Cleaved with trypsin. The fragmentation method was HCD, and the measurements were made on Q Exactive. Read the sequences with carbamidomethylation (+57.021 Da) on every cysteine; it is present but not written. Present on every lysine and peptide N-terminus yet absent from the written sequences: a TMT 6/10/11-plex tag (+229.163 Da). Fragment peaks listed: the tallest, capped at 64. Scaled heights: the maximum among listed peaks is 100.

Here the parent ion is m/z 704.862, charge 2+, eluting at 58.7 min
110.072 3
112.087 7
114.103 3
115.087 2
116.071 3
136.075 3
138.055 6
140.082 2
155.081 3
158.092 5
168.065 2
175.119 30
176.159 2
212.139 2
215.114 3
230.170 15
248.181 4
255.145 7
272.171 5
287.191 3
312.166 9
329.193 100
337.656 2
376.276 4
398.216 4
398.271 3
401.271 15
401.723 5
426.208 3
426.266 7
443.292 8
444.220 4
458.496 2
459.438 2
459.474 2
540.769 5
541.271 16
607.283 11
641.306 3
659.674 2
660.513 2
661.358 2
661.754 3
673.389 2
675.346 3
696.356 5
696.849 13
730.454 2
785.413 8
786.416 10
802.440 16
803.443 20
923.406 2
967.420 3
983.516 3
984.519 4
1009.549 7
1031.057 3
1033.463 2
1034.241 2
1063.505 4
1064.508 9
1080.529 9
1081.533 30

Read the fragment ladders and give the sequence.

A neutral mass of 1407.709 Da follows from the precursor at m/z 704.862 with charge 2+.

In the y series, reading runs from the C-terminus and begins at water plus a proton (19.018):
y1 175.119: +156.101 = R
y2 272.171: +97.052 = P
y3 329.193: +57.022 = G
y4 444.220: +115.027 = possibly D
y5 607.283: +163.063 = Y
MH+ - last y ion: 801.43 = a gap (residues unknown)

Take a proton (1.007) as the start and read the b series from the N-terminus:
b1 287.191: +286.184 = G with the terminal +229.16
b2 443.292: +156.101 = R
b ion 802.440: +359.148 = a gap (residues unknown)
b ion 1080.529: +278.089 = possibly D + Y, or F + M, or M + M(+15.99) (order not shown)
The gap from the last b ion to the whole peptide (MH+, less water) is 310.18, which corresponds to a gap (residues unknown)

So far the sequence reads GR<359.148>Y<115.027>GPR, with masses in place of the unread parts.

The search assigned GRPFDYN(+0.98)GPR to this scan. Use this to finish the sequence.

359.148 = PFD (calculated 359.148)
115.027 = N(+0.98) (calculated 115.027)
Total: 1407.710 Da calculated, 1407.709 Da from the precursor.

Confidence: secure, 99%
Assignments: 112.087 is R-NH3 immonium, 136.075 is Y immonium, 155.081 is internal GP, 158.092 is y1-NH3, 175.119 is y1, 230.170 is intact tag, 255.145 is y2-NH3, 272.171 is y2, 287.191 is b1, 312.166 is y3-NH3, 329.193 is y3, 401.723 is b5^2, 426.208 is y4-H2O, 426.266 is b2-NH3, 443.292 is b2, 444.220 is y4, 540.769 is b7^2, 607.283 is y5, 785.413 is b5-NH3, 802.440 is b5, 1063.505 is b7-NH3, 1080.529 is b7